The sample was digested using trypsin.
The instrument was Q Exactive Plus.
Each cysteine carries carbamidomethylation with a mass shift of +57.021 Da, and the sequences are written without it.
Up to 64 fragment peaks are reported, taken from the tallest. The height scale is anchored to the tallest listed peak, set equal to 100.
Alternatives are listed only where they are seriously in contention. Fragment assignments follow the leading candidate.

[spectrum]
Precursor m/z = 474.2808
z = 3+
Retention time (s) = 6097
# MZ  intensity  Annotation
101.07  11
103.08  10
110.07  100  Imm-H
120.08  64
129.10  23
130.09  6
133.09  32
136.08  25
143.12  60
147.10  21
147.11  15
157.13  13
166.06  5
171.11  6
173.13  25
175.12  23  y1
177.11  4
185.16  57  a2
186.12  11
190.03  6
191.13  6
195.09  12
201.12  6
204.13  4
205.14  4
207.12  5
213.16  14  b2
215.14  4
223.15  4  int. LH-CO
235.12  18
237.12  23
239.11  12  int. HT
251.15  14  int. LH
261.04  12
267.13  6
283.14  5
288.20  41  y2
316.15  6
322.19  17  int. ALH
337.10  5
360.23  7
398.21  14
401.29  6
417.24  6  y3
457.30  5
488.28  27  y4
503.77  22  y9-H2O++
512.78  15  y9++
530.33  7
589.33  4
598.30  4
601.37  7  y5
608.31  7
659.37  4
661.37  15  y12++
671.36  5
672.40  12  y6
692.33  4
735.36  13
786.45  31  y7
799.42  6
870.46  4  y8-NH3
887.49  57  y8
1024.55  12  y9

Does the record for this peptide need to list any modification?
Nope.

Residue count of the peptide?
Number of residues: 13.

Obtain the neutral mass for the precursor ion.
1419.821 Da = 3 × (m/z − 1.00728).

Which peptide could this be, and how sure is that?
VLALHTNALAELR (prob. 99%)